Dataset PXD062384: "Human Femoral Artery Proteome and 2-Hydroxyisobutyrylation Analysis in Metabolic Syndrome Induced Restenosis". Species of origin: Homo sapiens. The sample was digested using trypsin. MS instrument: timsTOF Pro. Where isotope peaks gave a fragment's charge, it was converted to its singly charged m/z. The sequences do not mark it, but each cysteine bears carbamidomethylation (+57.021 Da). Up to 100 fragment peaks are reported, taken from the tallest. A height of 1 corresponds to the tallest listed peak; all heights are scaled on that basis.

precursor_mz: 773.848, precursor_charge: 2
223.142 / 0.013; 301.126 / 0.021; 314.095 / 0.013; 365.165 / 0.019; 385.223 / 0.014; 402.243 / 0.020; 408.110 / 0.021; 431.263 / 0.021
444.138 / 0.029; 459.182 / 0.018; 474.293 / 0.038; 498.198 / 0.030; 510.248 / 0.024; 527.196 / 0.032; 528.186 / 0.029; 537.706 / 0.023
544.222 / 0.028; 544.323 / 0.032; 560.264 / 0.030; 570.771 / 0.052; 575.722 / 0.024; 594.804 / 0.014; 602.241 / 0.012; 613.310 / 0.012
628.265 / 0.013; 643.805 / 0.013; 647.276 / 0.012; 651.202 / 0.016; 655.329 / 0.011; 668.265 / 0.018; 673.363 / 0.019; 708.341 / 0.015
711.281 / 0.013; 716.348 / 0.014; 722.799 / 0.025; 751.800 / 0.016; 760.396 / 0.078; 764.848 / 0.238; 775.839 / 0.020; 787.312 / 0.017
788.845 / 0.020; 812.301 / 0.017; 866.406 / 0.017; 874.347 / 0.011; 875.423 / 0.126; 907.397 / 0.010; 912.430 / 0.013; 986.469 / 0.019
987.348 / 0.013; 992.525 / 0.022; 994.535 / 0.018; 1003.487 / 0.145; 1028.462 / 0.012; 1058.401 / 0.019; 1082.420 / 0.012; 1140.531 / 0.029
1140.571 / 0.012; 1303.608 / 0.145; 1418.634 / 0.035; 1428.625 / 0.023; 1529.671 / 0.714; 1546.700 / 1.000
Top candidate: QN[+0.9840]YHQDSEAAINR
Assignment confidence: confident
PTMs: deamidation on N2 | Molecular formula: C63H95N21O25 | Calculated monoisotopic mass: 1545.6808 Da | Share of listed intensity explained: 58% | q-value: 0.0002 | From protein: Ferritin heavy chain (FTH1, P02794) | Taxon: Homo sapiens | Order not fixed by the main ion series: I11-R13
Annotated peaks:
385.223: y3-NH3
402.243: y3
527.196: b4-NH3
537.706: b9++
544.222: b4
544.323: y5
570.771: y10++
673.363: y6
760.396: y7
764.848: precursor-H2O++
787.312: b6
874.347: b7
875.423: y8
986.469: y9-NH3
1003.487: y9
1140.531: y10
1303.608: y11
1418.634: y12
1546.700: precursor